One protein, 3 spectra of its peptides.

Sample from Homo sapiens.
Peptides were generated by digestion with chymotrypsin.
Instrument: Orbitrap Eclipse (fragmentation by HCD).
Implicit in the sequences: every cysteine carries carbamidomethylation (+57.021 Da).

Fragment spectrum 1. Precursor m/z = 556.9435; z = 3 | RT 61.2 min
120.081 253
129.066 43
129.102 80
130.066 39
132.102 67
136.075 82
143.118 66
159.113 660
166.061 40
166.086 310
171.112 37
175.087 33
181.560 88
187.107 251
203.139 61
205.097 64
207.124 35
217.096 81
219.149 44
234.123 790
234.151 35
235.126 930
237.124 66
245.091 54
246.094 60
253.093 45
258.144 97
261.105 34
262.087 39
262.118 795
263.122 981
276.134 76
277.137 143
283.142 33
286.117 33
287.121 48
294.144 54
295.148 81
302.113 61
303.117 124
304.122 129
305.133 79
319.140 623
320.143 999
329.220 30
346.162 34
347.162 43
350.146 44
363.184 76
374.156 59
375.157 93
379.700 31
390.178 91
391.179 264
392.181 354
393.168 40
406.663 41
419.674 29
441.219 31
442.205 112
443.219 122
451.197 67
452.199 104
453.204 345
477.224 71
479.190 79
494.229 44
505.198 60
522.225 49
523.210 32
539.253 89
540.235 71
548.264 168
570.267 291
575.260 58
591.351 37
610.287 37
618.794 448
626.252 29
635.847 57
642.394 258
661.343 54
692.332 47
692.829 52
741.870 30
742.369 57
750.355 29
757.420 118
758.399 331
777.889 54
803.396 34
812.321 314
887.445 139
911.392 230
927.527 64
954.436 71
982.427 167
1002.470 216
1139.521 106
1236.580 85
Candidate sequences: {"SVVFPHDEPLAGRNM": "99%"}
Fragment assignments: 477.22 (y4), 548.26 (y5), 661.34 (y6), 758.40 (y7), 379.70 (y7++), 887.45 (y8), 1002.47 (y9), 1139.52 (y10), 570.27 (y10++), 1236.58 (y11), 618.79 (y11++), 692.33 (y12++), 741.87 (y13++), 187.11 (b2), 610.29 (y11-NH3++), 159.11 (a2), 350.15 (int PHD), 479.19 (int PHDE), 120.08 (imm. F), 692.83 (y12++ isotope)

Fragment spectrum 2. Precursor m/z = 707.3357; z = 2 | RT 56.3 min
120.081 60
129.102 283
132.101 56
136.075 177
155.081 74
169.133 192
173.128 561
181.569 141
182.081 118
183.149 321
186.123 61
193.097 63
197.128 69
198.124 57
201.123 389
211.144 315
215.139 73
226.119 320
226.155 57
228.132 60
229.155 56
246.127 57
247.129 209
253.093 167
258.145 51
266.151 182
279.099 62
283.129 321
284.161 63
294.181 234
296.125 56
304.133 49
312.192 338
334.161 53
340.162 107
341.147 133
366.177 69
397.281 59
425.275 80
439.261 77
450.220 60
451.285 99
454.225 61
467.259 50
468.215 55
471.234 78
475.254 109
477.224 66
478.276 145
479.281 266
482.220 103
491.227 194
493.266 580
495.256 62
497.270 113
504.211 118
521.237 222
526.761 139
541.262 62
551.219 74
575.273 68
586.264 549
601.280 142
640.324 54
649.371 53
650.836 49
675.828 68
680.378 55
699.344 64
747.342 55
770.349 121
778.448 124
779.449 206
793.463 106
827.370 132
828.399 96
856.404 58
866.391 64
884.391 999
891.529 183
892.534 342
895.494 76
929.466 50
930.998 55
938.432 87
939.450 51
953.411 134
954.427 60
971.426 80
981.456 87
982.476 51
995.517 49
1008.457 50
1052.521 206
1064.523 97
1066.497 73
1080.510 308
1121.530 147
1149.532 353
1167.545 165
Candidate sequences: {"GYIHDPSGGPVSLD": "99%"}
Fragment assignments: 247.13 (y2), 334.16 (y3), 828.40 (y9), 471.23 (b4), 586.26 (b5), 770.35 (b7), 827.37 (b8), 884.39 (b9), 981.46 (b10), 491.23 (b10++), 1080.51 (b11), 1167.55 (b12), 866.39 (b9-H2O), 482.22 (b10-H2O++), 1149.53 (b12-H2O), 575.27 (b12-H2O++), 193.10 (a2), 1052.52 (a11), 266.15 (int PVS-H2O), 284.16 (int PVS), 366.18 (int IHD), 495.26 (int PSGGPV), 136.08 (imm. Y)

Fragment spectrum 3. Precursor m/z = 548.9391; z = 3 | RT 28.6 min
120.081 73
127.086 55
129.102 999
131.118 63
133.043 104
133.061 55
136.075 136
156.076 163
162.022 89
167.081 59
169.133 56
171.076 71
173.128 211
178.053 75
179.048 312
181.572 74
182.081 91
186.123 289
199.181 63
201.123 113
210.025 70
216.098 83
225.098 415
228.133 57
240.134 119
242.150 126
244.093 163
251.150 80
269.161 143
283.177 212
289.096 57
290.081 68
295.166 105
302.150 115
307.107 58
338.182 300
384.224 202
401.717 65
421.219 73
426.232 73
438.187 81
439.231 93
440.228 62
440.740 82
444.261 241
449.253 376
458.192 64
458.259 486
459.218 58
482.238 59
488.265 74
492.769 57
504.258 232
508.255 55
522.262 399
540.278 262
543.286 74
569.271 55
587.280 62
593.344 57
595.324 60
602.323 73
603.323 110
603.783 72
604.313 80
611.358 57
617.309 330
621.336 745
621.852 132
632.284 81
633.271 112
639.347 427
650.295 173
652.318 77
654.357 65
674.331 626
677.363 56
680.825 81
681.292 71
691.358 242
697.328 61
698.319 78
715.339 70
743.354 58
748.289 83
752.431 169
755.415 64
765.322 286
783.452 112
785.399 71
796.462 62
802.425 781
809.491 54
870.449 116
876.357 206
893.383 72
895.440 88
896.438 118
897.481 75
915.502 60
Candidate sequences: {"SHITTVLQDQKSQC": "99%"}
Fragment assignments: 179.05 (y1), 307.11 (y2), 650.30 (y5), 765.32 (y6), 893.38 (y7), 225.10 (b2), 338.18 (b3), 439.23 (b4), 540.28 (b5), 639.35 (b6), 752.43 (b7), 289.10 (y2-H2O), 290.08 (y2-NH3), 632.28 (y5-H2O), 633.27 (y5-NH3), 748.29 (y6-NH3), 876.36 (y7-NH3), 438.19 (y7-H2O++), 421.22 (b4-H2O), 522.26 (b5-H2O), 621.34 (b6-H2O), 459.22 (int DQKS), 133.04 (imm. C(cam))

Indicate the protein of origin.
Sarcosine dehydrogenase, mitochondrial (SARDH, Q9UL12).

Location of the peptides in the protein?
SVVFPHDEPLAGRNM (469-483), SHITTVLQDQKSQC (658-671), GYIHDPSGGPVSLD (868-881).

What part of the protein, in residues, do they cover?
The sequence coverage is 43 of 918 residues, equal to 5%.